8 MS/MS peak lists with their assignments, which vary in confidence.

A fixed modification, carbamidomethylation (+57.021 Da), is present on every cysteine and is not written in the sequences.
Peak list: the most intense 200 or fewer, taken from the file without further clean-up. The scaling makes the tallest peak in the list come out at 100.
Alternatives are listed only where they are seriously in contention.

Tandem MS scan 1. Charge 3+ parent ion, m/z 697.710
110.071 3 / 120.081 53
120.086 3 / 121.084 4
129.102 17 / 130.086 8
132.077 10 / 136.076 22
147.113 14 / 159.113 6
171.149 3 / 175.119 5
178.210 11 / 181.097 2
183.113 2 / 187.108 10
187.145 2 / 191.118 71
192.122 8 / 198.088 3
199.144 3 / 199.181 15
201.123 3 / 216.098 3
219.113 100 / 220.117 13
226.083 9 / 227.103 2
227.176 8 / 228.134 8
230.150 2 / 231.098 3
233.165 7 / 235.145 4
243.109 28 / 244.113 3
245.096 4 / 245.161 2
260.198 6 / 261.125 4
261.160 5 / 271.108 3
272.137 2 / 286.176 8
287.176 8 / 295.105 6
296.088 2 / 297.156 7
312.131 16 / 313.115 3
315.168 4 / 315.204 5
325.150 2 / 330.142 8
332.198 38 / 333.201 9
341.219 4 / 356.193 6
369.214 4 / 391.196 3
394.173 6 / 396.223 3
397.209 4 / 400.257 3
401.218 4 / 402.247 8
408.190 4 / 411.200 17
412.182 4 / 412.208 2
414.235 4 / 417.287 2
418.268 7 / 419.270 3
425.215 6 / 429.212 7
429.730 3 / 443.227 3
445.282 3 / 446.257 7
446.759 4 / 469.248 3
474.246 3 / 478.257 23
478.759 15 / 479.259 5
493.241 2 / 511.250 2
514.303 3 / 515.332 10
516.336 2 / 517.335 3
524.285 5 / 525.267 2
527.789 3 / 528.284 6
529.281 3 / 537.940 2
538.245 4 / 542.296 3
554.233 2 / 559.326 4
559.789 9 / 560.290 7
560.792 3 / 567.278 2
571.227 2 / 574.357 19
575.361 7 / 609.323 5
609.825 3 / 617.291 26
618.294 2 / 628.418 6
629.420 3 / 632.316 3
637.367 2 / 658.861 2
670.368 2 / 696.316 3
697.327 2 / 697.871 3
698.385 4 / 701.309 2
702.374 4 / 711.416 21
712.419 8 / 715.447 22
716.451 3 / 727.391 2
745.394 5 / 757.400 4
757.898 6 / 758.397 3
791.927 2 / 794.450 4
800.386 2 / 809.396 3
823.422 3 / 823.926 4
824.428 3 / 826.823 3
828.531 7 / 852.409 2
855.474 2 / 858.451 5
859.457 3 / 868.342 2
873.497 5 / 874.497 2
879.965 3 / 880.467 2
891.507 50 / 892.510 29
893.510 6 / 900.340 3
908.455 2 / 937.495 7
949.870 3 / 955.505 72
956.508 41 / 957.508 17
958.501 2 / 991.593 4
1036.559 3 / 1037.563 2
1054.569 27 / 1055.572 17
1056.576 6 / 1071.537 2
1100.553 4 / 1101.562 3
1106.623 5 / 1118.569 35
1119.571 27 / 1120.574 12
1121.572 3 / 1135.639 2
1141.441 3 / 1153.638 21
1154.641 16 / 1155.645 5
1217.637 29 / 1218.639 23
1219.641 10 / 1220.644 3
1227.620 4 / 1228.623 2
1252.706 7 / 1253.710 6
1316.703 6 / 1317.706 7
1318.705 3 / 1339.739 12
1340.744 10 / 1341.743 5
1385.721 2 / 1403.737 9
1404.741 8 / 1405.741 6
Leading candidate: AFLLNQSVVYPM[Oxidation]HGVGTIK with an M+1 precursor [confident, 99%]
PTMs: oxidation on M12
Backbone bonds with an ion: 16 of 18
Annotation:
219.113 b2
955.505 y9
191.118 a2
120.081 Imm-F
891.507 y9-CH4SO
956.508 y9 isotope
332.198 b3
1118.569 y10
892.510 y9-CH4SO isotope
1217.637 y11
243.109 int(NQ)
1054.569 y10-CH4SO
1119.571 y10 isotope
478.257 y9++
1218.639 y11 isotope
136.076 Imm-Y
711.416 y7
1153.638 y11-CH4SO
574.357 y6
129.102 y1-H2O
1055.572 y10-CH4SO isotope
957.508 y9 2nd isotope
312.131 int(NQS-H2O)
1154.641 y11-CH4SO isotope
199.181 int(LL-CO)
478.759 y9++ isotope
147.113 y1
220.117 b2 isotope
1339.739 y13-CH4SO
1120.574 y10 2nd isotope
187.108 int(SV)
1340.744 y13-CH4SO isotope
1219.641 y11 2nd isotope
559.789 y10++
1403.737 y13
333.201 b3 isotope
330.142 int(NQS)
192.122 a2 isotope
227.176 int(LL)
1404.741 y13 isotope
712.419 y7 isotope
130.086 y1-NH3
286.176 int(SVV)
228.134 int(LN)
418.268 y4
297.156 int(QSV-H2O)
429.212 int(NQSV)
560.290 y10++ isotope
446.257 y9-CH4SO++
1317.706 y12 isotope
233.165 int(FL-CO)
575.361 y6 isotope
1252.706 y12-CH4SO
937.495 y9-H2O
1316.703 y12
1405.741 y13 2nd isotope
528.284 y10-CH4SO++ isotope
1253.710 y12-CH4SO isotope
893.510 y9-CH4SO 2nd isotope
1056.576 y10-CH4SO 2nd isotope
356.193 int(LNQ)
159.113 int(SV-CO)
260.198 y2
261.160 int(FL)
1155.645 y11-CH4SO 2nd isotope
609.323 y11++
1341.743 y13-CH4SO 2nd isotope
479.259 y9++ 2nd isotope
858.451 y8
315.168 int(QSV)
121.084 Imm-F isotope
1100.553 y10-H2O
446.759 y9-CH4SO++ isotope
414.235 int(QSVV)
702.374 y13++
538.245 int(PM[Oxidation]HGV)
794.450 y8-CH4SO
341.219 int(LLN)
823.926 y15++ isotope
559.326 b5
261.125 int(YP)
245.096 int(PM[Oxidation])
542.296 b5-NH3
216.098 int(QS)
110.071 Imm-H
400.257 y4-H2O
823.422 y15++
1101.562 y10-H2O isotope
429.730 y8++
527.789 y10-CH4SO++
445.282 b4
859.457 y8 isotope
198.088 int(QS-H2O)
199.144 int(VV)
1121.572 y10 3rd isotope
560.792 y10++ 2nd isotope
201.123 y4-NH3++
419.270 y4 isotope
171.149 int(VV-CO)
244.113 int(NQ) isotope
609.825 y11++ isotope
517.335 y5
469.248 y9-H2O++
1318.705 y12 2nd isotope
443.227 int(LNQS)
824.428 y15++ 2nd isotope
879.965 y16++
1220.644 y11 3rd isotope
880.467 y16++ isotope
855.474 b8-H2O
670.368 y13-CH4SO++
658.861 y12++
958.501 y9 3rd isotope
1385.721 y13-H2O
417.287 a4

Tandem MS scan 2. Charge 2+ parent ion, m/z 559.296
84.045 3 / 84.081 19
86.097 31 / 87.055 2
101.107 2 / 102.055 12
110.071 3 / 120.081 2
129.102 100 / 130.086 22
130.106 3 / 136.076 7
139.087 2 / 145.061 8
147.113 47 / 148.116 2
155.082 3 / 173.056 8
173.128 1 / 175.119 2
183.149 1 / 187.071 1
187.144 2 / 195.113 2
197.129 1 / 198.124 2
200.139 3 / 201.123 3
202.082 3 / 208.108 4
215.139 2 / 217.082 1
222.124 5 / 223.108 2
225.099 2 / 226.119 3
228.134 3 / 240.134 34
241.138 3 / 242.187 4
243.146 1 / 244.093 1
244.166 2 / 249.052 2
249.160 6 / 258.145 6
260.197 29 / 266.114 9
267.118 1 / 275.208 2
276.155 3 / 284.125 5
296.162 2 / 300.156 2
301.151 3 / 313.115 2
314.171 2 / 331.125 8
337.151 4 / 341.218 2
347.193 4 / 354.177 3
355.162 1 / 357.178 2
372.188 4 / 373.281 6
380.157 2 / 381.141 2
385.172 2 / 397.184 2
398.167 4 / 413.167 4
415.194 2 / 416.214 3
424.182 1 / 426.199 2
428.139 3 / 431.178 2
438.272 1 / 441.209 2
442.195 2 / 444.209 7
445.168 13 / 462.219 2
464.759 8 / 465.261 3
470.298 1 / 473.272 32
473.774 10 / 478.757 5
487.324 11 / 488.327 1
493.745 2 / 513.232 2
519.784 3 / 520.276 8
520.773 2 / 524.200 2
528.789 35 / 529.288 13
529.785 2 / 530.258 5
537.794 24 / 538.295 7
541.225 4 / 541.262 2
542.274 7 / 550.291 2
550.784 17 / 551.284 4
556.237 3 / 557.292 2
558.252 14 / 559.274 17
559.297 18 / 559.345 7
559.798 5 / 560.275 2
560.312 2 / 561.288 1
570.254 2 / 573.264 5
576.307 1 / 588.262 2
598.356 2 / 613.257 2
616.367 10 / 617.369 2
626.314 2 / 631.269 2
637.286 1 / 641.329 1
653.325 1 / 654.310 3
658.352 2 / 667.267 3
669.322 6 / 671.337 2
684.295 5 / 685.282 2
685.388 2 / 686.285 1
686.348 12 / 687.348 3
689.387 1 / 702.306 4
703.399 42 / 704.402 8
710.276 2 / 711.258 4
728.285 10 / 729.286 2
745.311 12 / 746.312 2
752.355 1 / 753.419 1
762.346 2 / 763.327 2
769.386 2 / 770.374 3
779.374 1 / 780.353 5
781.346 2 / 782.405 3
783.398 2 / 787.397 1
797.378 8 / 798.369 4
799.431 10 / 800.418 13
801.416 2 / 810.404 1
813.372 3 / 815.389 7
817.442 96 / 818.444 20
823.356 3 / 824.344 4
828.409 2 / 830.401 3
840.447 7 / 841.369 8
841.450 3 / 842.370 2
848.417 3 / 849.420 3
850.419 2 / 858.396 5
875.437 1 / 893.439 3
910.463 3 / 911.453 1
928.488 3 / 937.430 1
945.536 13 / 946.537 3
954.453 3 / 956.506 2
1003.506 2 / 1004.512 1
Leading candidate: [Acetyl]-EKNSENILK with an M+1 precursor [probable, 90%]
PTMs: acetylation on the N-terminus
Backbone bonds with an ion: 8 of 8
Annotation:
129.102 y1-H2O
817.442 y7
147.113 y1
703.399 y6
473.272 y8++
86.097 Imm-L/I
260.197 y2
130.086 y1-NH3
818.444 y7 isotope
84.081 Imm-K-NH3
550.784 precursor-NH3++ isotope
945.536 y8
445.168 int(NSEN)
800.418 y7-NH3
102.055 Imm-E
487.324 y4
799.431 y7-H2O
616.367 y5
473.774 y8++ isotope
331.125 int(NSE)
704.402 y6 isotope
464.759 y8-NH3++
444.209 int(SENI)
373.281 y3
551.284 precursor-NH3++ 2nd isotope
242.187 y2-H2O
465.261 y8-NH3++ isotope
228.134 int(NI)
130.106 y1-H2O isotope
946.537 y8 isotope
84.045 Imm-E-H2O
200.139 int(NI-CO)
202.082 int(NS)
685.388 y6-H2O
598.356 y5-H2O
550.291 precursor-NH3++
801.416 y7-NH3 isotope
300.156 b2
357.178 int(ENI)
87.055 Imm-N
617.369 y5 isotope
101.107 Imm-K
341.218 int(NIL)
244.166 y4++
313.115 int(NSE-H2O)
148.116 y1 isotope
243.146 int(KN)
244.093 int(EN)
488.327 y4 isotope
470.298 y4-NH3
217.082 int(SE)

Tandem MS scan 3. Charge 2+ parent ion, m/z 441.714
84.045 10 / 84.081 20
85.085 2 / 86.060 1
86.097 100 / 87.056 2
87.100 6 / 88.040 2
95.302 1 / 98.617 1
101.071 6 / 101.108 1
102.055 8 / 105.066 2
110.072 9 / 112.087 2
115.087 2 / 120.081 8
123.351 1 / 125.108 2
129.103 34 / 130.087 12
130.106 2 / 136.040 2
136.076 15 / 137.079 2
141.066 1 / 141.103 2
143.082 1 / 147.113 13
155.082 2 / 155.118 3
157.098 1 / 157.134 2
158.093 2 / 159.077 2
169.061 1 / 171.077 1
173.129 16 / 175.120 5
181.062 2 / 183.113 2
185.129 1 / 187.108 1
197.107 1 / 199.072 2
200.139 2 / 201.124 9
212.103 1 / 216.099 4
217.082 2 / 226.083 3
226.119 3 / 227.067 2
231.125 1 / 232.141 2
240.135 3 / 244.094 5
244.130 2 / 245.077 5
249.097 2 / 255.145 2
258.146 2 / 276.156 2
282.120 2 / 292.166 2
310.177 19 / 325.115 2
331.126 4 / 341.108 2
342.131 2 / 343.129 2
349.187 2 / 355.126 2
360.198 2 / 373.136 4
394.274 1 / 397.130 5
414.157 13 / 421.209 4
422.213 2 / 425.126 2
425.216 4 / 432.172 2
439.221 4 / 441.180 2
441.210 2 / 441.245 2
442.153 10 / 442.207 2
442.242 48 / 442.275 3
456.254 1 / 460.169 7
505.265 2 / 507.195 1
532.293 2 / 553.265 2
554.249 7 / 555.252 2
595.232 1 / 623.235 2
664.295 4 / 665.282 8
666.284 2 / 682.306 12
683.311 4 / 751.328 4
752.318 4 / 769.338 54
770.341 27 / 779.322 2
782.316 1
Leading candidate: LSQN[Deamidated]EYK [probable, 95%]
PTMs: deamidation on N4
Backbone bonds with an ion: 6 of 6
Annotation:
86.097 Imm-L/I
769.338 y6
129.103 y1-H2O
770.341 y6 isotope
84.081 Imm-K-NH3
310.177 y2
173.129 a2
136.076 Imm-Y
147.113 y1
682.306 y5
130.087 y1-NH3
84.045 Imm-E-H2O
201.124 b2
665.282 y5-NH3
102.055 Imm-E
554.249 y4
460.169 int(SQN[Deamidated]E)
101.071 Imm-Q
87.100 Imm-L/I isotope
245.077 int(N[Deamidated]E)
244.094 int(QN[Deamidated])
421.209 y3-H2O
751.328 y6-H2O
216.099 int(SQ)
664.295 y5-H2O
373.136 int(QN[Deamidated]E)
683.311 y5 isotope
439.221 y3
752.318 y6-NH3
331.126 int(SQN[Deamidated])
555.252 y4 isotope
130.106 y1-H2O isotope
183.113 b2-H2O
666.284 y5-NH3 isotope
292.166 y2-H2O
355.126 int(QN[Deamidated]E-H2O)
422.213 y3-H2O isotope
137.079 Imm-Y isotope
227.067 int(N[Deamidated]E-H2O)
85.085 Imm-K-NH3 isotope
217.082 int(N[Deamidated]E-CO)
101.108 Imm-K

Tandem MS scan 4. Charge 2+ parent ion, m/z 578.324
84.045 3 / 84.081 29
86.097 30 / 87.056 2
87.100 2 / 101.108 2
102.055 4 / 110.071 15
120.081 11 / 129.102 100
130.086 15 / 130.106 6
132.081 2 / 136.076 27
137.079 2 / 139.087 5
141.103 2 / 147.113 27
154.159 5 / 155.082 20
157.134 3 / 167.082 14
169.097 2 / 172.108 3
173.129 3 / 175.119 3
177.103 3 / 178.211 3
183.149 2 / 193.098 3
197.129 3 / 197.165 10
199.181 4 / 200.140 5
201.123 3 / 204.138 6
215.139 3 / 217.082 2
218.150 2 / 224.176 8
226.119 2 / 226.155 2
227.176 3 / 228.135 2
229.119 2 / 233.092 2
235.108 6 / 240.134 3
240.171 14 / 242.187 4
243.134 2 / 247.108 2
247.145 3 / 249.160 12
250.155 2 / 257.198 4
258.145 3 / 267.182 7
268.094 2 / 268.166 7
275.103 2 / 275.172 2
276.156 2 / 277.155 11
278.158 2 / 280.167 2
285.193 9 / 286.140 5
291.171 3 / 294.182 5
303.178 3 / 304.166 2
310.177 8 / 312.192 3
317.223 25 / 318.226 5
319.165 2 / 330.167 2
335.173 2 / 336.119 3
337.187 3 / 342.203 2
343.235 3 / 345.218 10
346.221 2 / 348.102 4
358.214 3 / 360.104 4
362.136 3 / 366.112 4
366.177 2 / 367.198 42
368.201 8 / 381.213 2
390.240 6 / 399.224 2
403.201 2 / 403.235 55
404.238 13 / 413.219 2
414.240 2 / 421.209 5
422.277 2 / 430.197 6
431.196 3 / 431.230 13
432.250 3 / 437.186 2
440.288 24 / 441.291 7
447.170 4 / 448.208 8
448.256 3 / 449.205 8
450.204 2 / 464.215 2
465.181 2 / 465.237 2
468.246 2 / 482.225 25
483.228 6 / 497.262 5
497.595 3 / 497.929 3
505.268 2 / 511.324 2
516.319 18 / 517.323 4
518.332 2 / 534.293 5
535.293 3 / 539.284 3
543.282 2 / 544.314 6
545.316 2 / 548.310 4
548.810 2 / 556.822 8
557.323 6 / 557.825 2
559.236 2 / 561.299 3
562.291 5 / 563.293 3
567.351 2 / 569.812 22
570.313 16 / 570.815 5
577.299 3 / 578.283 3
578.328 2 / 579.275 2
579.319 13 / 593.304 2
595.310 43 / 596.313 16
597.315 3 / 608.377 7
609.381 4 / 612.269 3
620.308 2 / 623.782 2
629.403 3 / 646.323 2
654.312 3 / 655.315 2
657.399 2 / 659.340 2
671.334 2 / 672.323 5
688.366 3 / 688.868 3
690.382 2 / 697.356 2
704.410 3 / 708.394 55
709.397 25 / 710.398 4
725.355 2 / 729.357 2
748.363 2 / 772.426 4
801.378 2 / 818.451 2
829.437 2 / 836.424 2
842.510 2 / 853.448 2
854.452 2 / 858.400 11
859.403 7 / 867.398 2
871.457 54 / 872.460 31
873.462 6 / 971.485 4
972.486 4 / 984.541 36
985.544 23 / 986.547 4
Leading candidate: no peptide assigned

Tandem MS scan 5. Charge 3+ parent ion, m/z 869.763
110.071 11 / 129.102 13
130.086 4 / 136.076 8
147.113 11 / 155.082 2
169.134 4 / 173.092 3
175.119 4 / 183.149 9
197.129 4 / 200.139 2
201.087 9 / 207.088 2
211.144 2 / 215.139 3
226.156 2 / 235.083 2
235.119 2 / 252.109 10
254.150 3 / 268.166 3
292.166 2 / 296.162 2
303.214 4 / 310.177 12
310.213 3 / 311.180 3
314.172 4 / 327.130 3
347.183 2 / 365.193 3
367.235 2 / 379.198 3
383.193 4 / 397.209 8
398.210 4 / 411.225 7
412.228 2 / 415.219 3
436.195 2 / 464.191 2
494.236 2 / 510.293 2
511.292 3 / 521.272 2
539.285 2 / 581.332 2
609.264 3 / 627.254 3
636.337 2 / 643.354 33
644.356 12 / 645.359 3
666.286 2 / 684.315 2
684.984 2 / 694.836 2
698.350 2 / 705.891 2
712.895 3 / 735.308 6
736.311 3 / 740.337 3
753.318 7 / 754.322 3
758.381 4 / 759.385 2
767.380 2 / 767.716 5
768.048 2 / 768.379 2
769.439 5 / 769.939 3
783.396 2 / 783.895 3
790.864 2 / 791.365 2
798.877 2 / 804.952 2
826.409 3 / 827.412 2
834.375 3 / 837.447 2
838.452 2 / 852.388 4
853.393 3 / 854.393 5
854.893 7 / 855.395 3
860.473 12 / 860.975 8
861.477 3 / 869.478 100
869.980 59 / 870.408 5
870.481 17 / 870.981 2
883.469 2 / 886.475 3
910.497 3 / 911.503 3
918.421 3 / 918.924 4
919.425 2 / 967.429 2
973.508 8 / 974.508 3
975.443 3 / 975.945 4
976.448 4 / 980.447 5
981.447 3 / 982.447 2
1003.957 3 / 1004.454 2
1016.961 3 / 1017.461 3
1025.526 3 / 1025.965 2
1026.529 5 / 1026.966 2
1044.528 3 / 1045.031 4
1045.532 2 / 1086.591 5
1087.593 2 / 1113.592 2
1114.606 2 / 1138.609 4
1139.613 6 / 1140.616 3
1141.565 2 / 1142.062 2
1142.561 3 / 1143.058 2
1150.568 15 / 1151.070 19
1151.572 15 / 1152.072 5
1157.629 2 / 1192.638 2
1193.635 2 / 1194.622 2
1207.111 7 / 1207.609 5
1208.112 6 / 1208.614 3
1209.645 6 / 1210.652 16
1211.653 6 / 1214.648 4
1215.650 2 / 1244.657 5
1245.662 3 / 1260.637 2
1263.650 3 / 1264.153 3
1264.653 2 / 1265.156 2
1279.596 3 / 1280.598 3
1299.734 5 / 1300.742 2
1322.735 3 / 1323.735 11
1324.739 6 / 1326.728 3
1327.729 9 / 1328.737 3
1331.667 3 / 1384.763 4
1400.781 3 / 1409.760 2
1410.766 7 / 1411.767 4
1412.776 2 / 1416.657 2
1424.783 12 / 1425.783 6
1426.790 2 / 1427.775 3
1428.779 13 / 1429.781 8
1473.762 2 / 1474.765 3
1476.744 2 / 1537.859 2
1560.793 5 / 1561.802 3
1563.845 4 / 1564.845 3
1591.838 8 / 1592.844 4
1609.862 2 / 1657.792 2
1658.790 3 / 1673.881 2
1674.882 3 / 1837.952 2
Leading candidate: LLPDNHY[Phospho]LSTQSALSKDPNEKR with an M+1 precursor [probable, 85%] or something unlisted [unlikely, 15%]
PTMs: phosphorylation on Y7
Backbone bonds with an ion: 12 of 21
Annotation:
643.354 y5
644.356 y5 isotope
110.071 Imm-H
136.076 Imm-Y
973.508 y8
1139.613 y10-H2O
1560.793 y14
1244.657 y11
1086.591 y9
175.119 y1
758.381 y6
303.214 y2
852.388 b15-NH3++
1140.616 y10-H2O isotope
974.508 y8 isotope
1561.802 y14 isotope
886.475 y7
1245.662 y11 isotope
1474.765 y13 isotope
327.130 int(PDN)
609.264 b10-NH3++
1674.882 y15 isotope
645.359 y5 2nd isotope
1157.629 y10
1087.593 y9 isotope
759.385 y6 isotope
1473.762 y13
1673.881 y15
837.447 y15++
464.191 int(PDNH)

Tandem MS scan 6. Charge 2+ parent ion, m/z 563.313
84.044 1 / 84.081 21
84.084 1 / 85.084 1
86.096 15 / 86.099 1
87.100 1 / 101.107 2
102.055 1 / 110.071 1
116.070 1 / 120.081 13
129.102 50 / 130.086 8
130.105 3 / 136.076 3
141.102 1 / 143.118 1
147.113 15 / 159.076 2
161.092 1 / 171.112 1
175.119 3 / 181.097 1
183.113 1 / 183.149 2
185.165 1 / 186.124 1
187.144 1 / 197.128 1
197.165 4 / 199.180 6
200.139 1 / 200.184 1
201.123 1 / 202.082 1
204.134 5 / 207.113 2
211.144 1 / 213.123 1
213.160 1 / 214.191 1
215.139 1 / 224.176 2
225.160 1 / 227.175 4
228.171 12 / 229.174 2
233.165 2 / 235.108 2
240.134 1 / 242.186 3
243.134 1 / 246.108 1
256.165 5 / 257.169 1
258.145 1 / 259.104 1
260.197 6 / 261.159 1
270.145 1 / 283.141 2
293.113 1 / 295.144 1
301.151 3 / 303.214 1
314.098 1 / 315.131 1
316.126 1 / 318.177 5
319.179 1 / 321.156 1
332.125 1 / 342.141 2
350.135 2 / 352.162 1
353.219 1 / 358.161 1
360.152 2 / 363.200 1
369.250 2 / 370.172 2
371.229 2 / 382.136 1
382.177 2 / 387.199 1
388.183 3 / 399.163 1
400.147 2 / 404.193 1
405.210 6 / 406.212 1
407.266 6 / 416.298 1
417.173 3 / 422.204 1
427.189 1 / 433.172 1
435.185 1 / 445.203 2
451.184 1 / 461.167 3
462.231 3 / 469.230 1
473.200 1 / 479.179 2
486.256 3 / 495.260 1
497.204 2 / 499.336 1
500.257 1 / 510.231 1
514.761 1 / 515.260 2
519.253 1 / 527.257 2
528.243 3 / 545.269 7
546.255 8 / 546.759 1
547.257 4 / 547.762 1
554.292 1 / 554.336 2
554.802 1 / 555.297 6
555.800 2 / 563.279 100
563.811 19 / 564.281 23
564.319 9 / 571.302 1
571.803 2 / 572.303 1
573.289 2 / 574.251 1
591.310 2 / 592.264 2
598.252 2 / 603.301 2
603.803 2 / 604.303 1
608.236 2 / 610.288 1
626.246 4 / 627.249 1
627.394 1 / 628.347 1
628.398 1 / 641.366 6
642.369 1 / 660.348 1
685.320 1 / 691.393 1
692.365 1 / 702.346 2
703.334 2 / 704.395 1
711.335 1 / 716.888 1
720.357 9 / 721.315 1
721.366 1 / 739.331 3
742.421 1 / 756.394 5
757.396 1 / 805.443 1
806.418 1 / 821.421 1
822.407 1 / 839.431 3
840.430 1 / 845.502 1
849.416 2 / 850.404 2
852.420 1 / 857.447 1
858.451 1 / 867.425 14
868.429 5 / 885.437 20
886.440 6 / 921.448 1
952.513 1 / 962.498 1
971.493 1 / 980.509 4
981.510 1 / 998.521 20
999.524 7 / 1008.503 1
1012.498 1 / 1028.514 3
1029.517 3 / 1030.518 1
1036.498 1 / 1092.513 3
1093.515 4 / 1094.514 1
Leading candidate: KEFAN[Deamidated]KFIK [probable, 90%]
PTMs: deamidation on N5
Backbone bonds with an ion: 5 of 8
Annotation:
129.102 y1-H2O
84.081 Imm-K-NH3
147.113 y1
86.096 Imm-L/I
120.081 Imm-F
130.086 y1-NH3
260.197 y2
405.210 b3
407.266 y3
980.509 y8-NH3
462.231 int(FAN[Deamidated]K)
242.186 y2-H2O
130.105 y1-H2O isotope
388.183 b3-NH3
101.107 a1
849.416 b7-NH3
702.346 b6-NH3
554.336 precursor-H2O++
573.289 b5-H2O
387.199 b3-H2O
574.251 b5-NH3
554.802 precursor-NH3++
981.510 y8-NH3 isotope
704.395 y6-NH3
406.212 b3 isotope
102.055 Imm-E
258.145 b2
85.084 Imm-K-NH3 isotope
87.100 Imm-L/I isotope
240.134 b2-H2O
84.044 Imm-E-H2O
962.498 b8-NH3

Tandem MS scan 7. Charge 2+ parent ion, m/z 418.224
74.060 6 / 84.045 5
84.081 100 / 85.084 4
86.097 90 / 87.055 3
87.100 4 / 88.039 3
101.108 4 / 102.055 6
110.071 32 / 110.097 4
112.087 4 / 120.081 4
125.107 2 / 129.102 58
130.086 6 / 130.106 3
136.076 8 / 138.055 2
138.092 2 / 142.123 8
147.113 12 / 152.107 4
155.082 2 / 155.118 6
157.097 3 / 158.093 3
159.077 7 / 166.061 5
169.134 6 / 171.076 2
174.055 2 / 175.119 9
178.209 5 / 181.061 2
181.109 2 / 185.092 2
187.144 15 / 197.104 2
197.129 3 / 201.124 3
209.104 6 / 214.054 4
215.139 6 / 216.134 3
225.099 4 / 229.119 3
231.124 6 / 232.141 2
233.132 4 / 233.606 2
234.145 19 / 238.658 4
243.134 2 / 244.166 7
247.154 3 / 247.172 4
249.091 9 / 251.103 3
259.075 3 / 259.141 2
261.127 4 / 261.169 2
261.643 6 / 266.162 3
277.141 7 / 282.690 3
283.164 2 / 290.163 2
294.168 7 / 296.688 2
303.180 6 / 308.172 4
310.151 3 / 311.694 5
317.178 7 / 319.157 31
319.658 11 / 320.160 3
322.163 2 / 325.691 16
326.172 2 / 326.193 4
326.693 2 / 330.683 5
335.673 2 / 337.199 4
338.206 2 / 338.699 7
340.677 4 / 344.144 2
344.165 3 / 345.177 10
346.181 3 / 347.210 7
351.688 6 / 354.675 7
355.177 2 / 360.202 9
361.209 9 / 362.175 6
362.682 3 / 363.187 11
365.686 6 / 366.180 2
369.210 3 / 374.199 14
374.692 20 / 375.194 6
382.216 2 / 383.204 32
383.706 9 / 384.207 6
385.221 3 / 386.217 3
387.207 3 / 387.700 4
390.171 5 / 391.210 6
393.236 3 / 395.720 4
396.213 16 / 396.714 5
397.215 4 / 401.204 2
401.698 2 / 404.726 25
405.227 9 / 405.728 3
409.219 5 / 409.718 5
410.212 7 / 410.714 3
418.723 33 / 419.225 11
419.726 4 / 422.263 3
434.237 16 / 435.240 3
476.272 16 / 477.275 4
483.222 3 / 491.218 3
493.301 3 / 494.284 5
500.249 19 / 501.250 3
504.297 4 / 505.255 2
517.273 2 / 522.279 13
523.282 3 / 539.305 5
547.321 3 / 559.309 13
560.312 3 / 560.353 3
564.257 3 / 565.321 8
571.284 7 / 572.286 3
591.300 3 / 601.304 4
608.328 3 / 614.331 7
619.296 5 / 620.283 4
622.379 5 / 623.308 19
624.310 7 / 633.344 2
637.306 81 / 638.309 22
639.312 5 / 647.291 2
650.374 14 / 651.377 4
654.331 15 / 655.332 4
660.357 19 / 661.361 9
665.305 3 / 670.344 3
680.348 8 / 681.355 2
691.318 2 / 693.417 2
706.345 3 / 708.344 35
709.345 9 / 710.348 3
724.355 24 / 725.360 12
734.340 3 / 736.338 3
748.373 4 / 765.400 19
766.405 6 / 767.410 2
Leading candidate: unidentified

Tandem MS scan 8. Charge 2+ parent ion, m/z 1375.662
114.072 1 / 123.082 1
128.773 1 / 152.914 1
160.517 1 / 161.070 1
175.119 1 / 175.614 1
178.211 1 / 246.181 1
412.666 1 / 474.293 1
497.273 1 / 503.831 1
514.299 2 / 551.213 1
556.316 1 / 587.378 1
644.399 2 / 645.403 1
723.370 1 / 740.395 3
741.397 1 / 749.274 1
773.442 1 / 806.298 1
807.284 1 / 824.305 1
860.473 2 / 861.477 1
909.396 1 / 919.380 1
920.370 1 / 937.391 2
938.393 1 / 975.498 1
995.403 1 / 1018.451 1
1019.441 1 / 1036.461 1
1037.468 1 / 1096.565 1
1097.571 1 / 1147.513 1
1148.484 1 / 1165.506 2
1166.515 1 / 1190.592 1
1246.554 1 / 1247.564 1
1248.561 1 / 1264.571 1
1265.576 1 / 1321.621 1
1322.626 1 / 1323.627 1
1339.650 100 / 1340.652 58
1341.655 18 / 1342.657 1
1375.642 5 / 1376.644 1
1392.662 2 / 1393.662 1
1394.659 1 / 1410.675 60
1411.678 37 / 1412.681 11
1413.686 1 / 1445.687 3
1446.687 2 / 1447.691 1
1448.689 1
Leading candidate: no reliable match

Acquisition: This one is from Borreliella burgdorferi.